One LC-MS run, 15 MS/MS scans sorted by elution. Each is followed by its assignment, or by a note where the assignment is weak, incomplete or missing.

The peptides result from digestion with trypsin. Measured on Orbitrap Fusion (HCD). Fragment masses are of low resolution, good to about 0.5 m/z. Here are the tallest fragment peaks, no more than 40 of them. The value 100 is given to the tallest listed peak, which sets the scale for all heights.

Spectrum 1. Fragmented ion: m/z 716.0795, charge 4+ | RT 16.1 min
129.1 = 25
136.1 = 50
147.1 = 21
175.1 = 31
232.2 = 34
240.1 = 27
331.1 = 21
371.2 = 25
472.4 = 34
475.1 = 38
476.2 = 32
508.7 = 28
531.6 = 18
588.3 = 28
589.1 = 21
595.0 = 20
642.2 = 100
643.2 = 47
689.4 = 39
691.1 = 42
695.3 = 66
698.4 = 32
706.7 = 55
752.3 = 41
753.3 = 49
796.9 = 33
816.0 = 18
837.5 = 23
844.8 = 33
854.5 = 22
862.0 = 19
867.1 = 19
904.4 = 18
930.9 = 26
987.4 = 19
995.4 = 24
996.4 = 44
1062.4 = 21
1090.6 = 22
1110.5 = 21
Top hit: RGPNYTSGYGTNSELSNPSETESERK picked at isotope +1
Confidence in the match: 0.75
Not ruled out: RGPNYTSGYGTN(deam)SELSNPSETESERK (confidence 0.10)
The extra dalton could be deamidation or an isotope peak.
Fragment assignments under the best match: 129.1 (a1 or y1-H2O) | 136.1 (immonium Y) | 147.1 (y1) | 531.6 (y14+++ or y9++) | 588.3 (b5) | 689.4 (b6) | 753.3 (y13++) | 796.9 (y14++) | 904.4 (y16++) | 996.4 (b9) | 1062.4 (y9)

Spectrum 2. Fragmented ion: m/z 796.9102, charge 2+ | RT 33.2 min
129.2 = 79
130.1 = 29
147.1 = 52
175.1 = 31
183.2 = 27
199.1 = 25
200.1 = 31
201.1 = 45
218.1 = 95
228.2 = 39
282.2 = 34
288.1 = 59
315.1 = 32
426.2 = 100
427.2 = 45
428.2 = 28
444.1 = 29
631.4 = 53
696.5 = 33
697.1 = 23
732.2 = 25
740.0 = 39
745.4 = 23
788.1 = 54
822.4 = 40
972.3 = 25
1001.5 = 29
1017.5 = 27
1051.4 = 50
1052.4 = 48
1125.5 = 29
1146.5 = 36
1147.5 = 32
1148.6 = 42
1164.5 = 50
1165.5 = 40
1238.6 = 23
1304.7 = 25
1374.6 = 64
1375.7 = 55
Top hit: ISVQLNDGREFDAK picked at isotope +1
Confidence in the match: 0.99
Fragment assignments: 147.1 (y1) | 183.2 (b2-H2O) | 200.1 (y2-H2O) | 201.1 (b2) | 218.1 (y2) | 282.2 (b3-H2O) | 428.2 (b4) | 696.5 (y12++) | 740.0 (y13++) | 822.4 (y7) | 1051.4 (y9) | 1164.5 (y10) | 1165.5 (y10 iso1) | 1374.6 (b12) | 1375.7 (b12 iso1)

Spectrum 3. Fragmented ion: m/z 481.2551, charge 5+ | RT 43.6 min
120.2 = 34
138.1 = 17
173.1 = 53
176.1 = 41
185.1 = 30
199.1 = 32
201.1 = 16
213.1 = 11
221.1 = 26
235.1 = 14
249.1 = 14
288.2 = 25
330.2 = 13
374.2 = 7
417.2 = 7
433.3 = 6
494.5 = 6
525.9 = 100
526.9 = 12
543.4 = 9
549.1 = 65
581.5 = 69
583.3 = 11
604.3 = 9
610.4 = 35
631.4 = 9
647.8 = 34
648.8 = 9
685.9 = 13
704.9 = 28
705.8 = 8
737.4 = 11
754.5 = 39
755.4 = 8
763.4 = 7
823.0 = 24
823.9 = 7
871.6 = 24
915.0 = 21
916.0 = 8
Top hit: FTVLISPHVN(deam)KDARDQYEIR
Confidence in the match: 0.65
Not ruled out: FTVLISPHVNKDARDQ(deam)YEIR (confidence 0.25)
The fragments leave the site open.
Fragment assignments under the best match: 120.2 (immonium F) | 221.1 (a2) | 249.1 (b2) | 288.2 (y2) | 330.2 (b3-H2O) | 417.2 (y3) | 433.3 (a4) | 525.9 (y8++) | 549.1 (y13+++) | 581.5 (y14+++) | 583.3 (y9++) | 610.4 (y15+++ or b11-H2O++) | 647.8 (y10++) | 685.9 (y17+++) | 704.9 (y11++) | 754.5 (y12++) | 823.0 (y13++) | 871.6 (y14++) | 915.0 (y15++)

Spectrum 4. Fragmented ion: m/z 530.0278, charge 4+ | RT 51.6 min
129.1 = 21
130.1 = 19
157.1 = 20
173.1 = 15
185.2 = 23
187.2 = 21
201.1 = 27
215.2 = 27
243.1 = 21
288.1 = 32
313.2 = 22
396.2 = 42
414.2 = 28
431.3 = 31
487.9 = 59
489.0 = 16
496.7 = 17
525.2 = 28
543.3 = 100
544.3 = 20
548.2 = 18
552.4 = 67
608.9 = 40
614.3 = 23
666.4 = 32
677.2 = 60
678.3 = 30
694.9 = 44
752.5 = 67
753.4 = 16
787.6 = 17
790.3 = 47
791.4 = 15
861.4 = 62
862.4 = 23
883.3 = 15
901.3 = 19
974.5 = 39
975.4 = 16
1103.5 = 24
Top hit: KALTEAN(deam)GDIELAIENMRK
Confidence in the match: 0.98
Fragment assignments: 129.1 (y1-H2O) | 157.1 (b3++) | 313.2 (b3) | 396.2 (b4-H2O) | 414.2 (b4) | 431.3 (y7++) | 487.9 (y8++) | 543.3 (b5) | 544.3 (b5 iso1) | 548.2 (y4) | 552.4 (y9++) | 608.9 (y10++) | 614.3 (b6) | 666.4 (y11++) | 677.2 (y5) | 678.3 (y5 iso1) | 694.9 (y12++) | 752.5 (y13++) | 787.6 (y14++) | 790.3 (y6) | 791.4 (y6 iso1) | 861.4 (y7) | 862.4 (y7 iso1) | 901.3 (b9) | 974.5 (y8) | 975.4 (y8 iso1) | 1103.5 (y9)

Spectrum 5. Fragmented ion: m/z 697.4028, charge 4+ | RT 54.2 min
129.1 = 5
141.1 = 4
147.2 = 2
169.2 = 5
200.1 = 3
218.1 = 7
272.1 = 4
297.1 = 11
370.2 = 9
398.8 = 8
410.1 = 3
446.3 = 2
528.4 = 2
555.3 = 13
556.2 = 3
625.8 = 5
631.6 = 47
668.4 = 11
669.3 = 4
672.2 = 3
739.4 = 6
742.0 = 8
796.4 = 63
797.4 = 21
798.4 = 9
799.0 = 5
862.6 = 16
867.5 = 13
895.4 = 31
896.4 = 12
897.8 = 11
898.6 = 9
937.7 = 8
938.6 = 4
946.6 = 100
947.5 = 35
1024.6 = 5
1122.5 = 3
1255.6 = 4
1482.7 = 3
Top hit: K(ac)VVADIAGVPAQINIAEVRKPELDAK
Confidence in the match: 0.50
Not ruled out: (ac)-KVVADIAGVPAQINIAEVRKPELDAK (confidence 0.30)
The fragments leave the site open.
Fragment assignments under the best match: 129.1 (y1-H2O) | 147.2 (y1) | 200.1 (y2-H2O) | 218.1 (y2) | 370.2 (b7++) | 398.8 (b8++) | 446.3 (y4) | 528.4 (y9++) | 555.3 (b5) | 556.2 (b5 iso1) | 631.6 (y17+++) | 668.4 (b6) | 669.3 (b6 iso1) | 672.2 (y6) | 739.4 (b7) | 742.0 (y13++) | 796.4 (b8) | 797.4 (b8 iso1) | 862.6 (y15++) | 867.5 (a9) | 895.4 (b9) | 896.4 (b9 iso1) | 897.8 (y16++) | 937.7 (y17-H2O++) | 946.6 (y17++) | 1024.6 (y19++) | 1255.6 (y11) | 1482.7 (y13)

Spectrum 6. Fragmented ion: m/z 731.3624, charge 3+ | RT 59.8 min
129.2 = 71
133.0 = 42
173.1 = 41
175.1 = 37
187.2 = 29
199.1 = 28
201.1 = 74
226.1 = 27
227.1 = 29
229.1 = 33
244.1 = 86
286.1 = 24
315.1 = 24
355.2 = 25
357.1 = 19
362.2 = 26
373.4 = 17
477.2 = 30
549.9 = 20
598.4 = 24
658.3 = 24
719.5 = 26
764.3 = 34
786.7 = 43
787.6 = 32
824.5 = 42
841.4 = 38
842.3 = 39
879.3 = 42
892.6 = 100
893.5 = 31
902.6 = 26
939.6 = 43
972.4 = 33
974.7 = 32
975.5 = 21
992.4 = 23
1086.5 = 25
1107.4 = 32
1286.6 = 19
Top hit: DQAGIDKIMIDLDGTEN(deam)KSK
Confidence in the match: 0.98
Fragment assignments: 244.1 (b2) | 315.1 (b3) | 355.2 (b4-NH3) | 362.2 (y3) | 477.2 (y4) | 764.3 (y7) | 841.4 (b8) | 879.3 (y8) | 939.6 (y17++) | 972.4 (b9) | 974.7 (y18++) | 992.4 (y9) | 1107.4 (y10)

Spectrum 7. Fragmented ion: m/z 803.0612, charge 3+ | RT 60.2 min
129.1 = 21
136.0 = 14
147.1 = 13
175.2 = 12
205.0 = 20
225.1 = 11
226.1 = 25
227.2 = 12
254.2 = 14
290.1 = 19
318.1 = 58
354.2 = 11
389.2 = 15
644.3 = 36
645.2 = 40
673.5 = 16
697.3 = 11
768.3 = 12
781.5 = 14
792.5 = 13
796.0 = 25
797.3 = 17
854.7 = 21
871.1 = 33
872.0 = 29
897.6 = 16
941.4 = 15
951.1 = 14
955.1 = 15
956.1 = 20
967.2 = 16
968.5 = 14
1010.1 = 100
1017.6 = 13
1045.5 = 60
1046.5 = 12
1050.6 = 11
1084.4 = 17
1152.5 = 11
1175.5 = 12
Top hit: M(ox)GIAPQQMLFVGDSRN(deam)DIQAAK
Confidence in the match: 0.25
Not ruled out: M(ox)GIAPQQMLFVGDSRNDIQ(deam)AAK (confidence 0.10)
The fragments leave the site open.
Fragment assignments under the best match: 129.1 (y1-H2O) | 147.1 (y1) | 205.0 (b2) | 290.1 (a3) | 318.1 (b3) | 389.2 (b4) | 645.2 (y6 or b12++) | 697.3 (y19+++) | 768.3 (y14++) | 797.3 (precursor-H2O+++) | 897.6 (y16++) | 968.5 (b9-H2O) | 1010.1 (y18++) | 1045.5 (y19++) | 1175.5 (y11)

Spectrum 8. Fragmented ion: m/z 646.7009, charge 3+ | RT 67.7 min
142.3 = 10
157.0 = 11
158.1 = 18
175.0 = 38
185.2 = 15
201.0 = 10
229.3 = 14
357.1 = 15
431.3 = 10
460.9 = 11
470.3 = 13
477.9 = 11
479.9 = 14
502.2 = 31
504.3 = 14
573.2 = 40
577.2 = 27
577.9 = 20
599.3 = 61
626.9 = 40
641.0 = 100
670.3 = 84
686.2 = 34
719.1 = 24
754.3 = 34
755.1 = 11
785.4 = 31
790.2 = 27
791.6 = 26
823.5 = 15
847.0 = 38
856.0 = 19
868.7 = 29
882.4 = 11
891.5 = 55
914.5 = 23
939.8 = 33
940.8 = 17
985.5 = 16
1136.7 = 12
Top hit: RAELEAK(ac)LAEVLAAANAR
Confidence in the match: 0.45
Fragment assignments: 157.0 (y1-H2O) | 158.1 (y1-NH3) | 175.0 (y1) | 357.1 (b3) | 431.3 (y4) | 470.3 (b4) | 502.2 (y5) | 573.2 (y6) | 577.2 (b10++) | 599.3 (b5) | 626.9 (b11++) | 641.0 (precursor-H2O+++) | 670.3 (b6 or y13++) | 686.2 (y7) | 719.1 (b13++) | 754.3 (b14++) | 785.4 (y8) | 790.2 (b15++) | 791.6 (y15++) | 823.5 (b7-NH3) | 847.0 (b16++) | 856.0 (y16++) | 882.4 (b17++ or y17-H2O++) | 891.5 (y17++) | 914.5 (y9) | 985.5 (y10)

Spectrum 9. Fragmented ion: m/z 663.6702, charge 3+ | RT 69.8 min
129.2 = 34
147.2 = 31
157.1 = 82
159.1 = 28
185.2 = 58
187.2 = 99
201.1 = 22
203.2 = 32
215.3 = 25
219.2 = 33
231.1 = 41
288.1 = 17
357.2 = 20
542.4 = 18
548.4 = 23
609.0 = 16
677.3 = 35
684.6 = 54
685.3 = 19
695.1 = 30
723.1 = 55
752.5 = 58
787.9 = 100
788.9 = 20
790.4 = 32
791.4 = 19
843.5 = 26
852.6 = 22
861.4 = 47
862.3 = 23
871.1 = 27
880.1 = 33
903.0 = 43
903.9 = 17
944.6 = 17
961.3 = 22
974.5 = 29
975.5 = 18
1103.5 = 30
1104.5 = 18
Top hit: ALTEAN(deam)GDIELAIENMRK
Confidence in the match: 0.98
Fragment assignments: 147.2 (y1) | 157.1 (a2) | 185.2 (b2) | 548.4 (y4) | 609.0 (y10++) | 677.3 (y5) | 695.1 (y12++) | 752.5 (y13++) | 787.9 (y14++) | 790.4 (y6) | 791.4 (y6 iso1) | 843.5 (y15-H2O++ or y7-H2O) | 852.6 (y15++) | 861.4 (y7) | 862.3 (y7 iso1) | 903.0 (y16++) | 974.5 (y8) | 975.5 (y8 iso1) | 1103.5 (y9) | 1104.5 (y9 iso1)

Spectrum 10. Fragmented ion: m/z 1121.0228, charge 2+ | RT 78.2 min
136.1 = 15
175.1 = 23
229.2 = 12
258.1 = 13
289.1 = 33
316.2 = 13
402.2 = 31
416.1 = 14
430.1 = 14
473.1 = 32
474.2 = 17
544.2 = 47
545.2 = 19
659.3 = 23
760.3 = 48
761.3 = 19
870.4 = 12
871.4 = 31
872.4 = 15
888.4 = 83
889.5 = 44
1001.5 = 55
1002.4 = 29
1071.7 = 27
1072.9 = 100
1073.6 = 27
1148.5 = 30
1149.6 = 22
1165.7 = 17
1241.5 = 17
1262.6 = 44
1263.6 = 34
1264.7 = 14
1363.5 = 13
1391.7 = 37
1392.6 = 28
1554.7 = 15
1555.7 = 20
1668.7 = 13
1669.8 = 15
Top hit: SGLN(deam)AENYENFIQTDAAINR
Confidence in the match: 0.45
Not ruled out: SGLNAEN(deam)YENFIQTDAAINR (confidence 0.25); SGLNAENYEN(deam)FIQTDAAINR (confidence 0.15)
The fragments leave the site open.
Fragment assignments under the best match: 136.1 (immonium Y) | 175.1 (y1) | 258.1 (b3) | 289.1 (y2) | 402.2 (y3) | 416.1 (a5) | 473.1 (y4) | 544.2 (y5) | 659.3 (y6) | 760.3 (y7) | 761.3 (y7 iso1) | 870.4 (y8-H2O) | 871.4 (y8-NH3) | 872.4 (y8-NH3 iso1) | 888.4 (y8) | 889.5 (y8 iso1) | 1001.5 (y9) | 1002.4 (y9 iso1) | 1148.5 (y10) | 1149.6 (y10 iso1) | 1262.6 (y11) | 1263.6 (y11 iso1) | 1391.7 (y12) | 1392.6 (y12 iso1) | 1554.7 (y13) | 1668.7 (y14) | 1669.8 (a15)

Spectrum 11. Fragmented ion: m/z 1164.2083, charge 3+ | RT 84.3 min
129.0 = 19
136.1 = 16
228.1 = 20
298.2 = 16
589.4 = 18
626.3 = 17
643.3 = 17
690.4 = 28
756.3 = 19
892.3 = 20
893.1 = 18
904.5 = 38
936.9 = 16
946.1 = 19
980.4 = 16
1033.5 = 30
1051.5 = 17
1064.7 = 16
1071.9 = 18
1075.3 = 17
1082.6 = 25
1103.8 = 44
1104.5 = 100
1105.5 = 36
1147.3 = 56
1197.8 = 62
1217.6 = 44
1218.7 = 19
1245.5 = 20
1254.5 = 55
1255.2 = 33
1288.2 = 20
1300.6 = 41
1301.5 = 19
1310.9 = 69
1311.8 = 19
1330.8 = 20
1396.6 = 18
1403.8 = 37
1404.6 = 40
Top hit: GGGDETFVQGRYEGFGPN(deam)GSM(ox)IIAETLTSNVNR
Confidence in the match: 0.75
Fragment assignments: 136.1 (immonium Y) | 589.4 (y5) | 690.4 (y6) | 904.5 (y8) | 936.9 (y18-H2O++) | 946.1 (y18++) | 1033.5 (y9) | 1071.9 (b21-H2O++) | 1104.5 (y10 or b11) | 1217.6 (y11) | 1218.7 (y11 iso1) | 1300.6 (y24++) | 1330.8 (y12) | 1396.6 (b13)

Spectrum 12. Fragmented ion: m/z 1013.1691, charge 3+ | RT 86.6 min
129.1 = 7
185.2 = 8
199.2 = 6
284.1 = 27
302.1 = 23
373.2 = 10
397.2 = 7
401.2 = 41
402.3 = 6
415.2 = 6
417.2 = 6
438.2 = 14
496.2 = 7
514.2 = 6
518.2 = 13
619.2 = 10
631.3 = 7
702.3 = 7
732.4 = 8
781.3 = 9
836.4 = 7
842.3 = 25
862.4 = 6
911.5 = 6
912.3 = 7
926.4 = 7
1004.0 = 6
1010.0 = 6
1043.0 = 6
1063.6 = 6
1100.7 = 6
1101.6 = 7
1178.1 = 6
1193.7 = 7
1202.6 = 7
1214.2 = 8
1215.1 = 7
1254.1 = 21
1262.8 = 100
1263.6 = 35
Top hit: TTVVIPPQNDIDLHANDMN(deam)FVAIAENGK
Confidence in the match: 0.35
Not ruled out: TTVVIPPQN(deam)DIDLHANDMNFVAIAENGK (confidence 0.20); TTVVIPPQNDIDLHAN(deam)DMNFVAIAENGK (confidence 0.20); TTVVIPPQ(deam)NDIDLHANDMNFVAIAENGK (confidence 0.05)
The fragments leave the site open.
Fragment assignments under the best match: 129.1 (y1-H2O) | 185.2 (b2-H2O) | 284.1 (b3-H2O) | 302.1 (b3) | 373.2 (a4) | 401.2 (b4) | 402.3 (b4 iso1) | 496.2 (b5-H2O) | 514.2 (b5) | 518.2 (y5) | 631.3 (y6) | 702.3 (y7) | 836.4 (b8) | 842.3 (y23+++) | 1063.6 (y10) | 1101.6 (y20++) | 1214.2 (y22++) | 1262.8 (y23++)

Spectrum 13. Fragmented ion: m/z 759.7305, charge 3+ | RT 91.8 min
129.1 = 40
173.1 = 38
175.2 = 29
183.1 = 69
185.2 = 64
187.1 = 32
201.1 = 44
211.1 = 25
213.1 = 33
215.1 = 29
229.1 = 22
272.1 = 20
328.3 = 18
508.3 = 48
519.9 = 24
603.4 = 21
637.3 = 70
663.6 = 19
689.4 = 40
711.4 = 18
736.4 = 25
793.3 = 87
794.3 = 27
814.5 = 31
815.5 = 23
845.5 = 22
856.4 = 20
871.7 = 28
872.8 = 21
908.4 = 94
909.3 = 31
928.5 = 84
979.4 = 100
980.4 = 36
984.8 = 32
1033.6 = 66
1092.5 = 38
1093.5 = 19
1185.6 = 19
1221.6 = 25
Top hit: VTAVDAK(carb)GATVELADGVEGYLR
Confidence in the match: 0.85
Fragment assignments: 173.1 (a2) | 175.2 (y1) | 183.1 (b2-H2O) | 201.1 (b2) | 272.1 (b3) | 508.3 (y4) | 519.9 (b11-H2O++) | 637.3 (y5) | 711.4 (y13++ or b7-NH3) | 736.4 (y6) | 793.3 (y7) | 794.3 (y7 iso1) | 856.4 (b9) | 908.4 (y8) | 909.3 (y8 iso1) | 979.4 (y9) | 980.4 (y9 iso1) | 1092.5 (y10) | 1093.5 (y10 iso1) | 1185.6 (b12) | 1221.6 (y11)

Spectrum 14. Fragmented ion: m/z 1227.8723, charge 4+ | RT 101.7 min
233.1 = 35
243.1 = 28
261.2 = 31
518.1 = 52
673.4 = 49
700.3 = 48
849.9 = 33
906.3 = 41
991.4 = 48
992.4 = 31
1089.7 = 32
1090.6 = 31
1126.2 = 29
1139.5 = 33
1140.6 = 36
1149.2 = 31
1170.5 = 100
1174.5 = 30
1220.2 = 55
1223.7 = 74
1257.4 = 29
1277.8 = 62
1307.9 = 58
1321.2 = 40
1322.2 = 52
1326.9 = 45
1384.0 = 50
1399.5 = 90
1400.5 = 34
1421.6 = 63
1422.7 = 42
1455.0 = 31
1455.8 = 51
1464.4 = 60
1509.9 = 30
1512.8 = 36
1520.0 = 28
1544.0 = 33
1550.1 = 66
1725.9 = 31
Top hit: FLEQQNQVLQTKWELLQQVDTSTRTHNLEPYFESFINNLR picked at isotope +1
Confidence in the match: 0.35
Not ruled out: FLEQQN(deam)QVLQTKWELLQQVDTSTRTHNLEPYFESFINNLR (confidence 0.15); FLEQQNQVLQ(deam)TKWELLQQVDTSTRTHNLEPYFESFINNLR (confidence 0.10); FLEQQ(deam)NQVLQTKWELLQQVDTSTRTHNLEPYFESFINNLR (confidence 0.10)
Fragment assignments under the best match: 233.1 (a2) | 243.1 (b2-H2O) | 261.2 (b2) | 518.1 (b4) | 700.3 (y11++) | 1089.7 (b27+++) | 1126.2 (y18++) | 1139.5 (y9) | 1170.5 (b29+++) | 1220.2 (y20++) | 1257.4 (b31+++) | 1277.8 (y21++) | 1307.9 (y32+++) | 1326.9 (y22++) | 1399.5 (y11) | 1400.5 (y11 iso1) | 1421.6 (y35+++) | 1455.0 (y24++) | 1464.4 (y36+++) | 1550.1 (y38+++) | 1725.9 (y28++)

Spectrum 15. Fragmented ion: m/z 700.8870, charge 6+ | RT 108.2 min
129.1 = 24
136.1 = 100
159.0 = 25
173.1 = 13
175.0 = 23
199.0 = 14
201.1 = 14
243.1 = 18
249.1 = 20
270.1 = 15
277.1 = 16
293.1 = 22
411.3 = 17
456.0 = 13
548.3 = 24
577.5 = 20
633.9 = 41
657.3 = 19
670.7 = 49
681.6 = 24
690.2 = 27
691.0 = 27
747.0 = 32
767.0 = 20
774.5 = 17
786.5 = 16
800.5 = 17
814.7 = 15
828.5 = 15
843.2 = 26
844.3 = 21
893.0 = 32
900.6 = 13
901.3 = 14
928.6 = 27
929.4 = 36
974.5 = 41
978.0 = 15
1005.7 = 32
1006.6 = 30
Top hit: QATRKPTTPGDILLYEYLEPLDLKINELAELLHVHR picked at isotope +1
Confidence in the match: 0.90
Fragment assignments: 136.1 (immonium Y) | 175.0 (y1) | 293.1 (b5++) | 411.3 (y3) | 548.3 (y4) | 577.5 (b11++) | 633.9 (b12++) | 747.0 (b14++) | 774.5 (y6) | 786.5 (y13++) | 828.5 (b15++) | 893.0 (b16++) | 900.6 (y15++) | 974.5 (y8) | 1005.7 (y17++)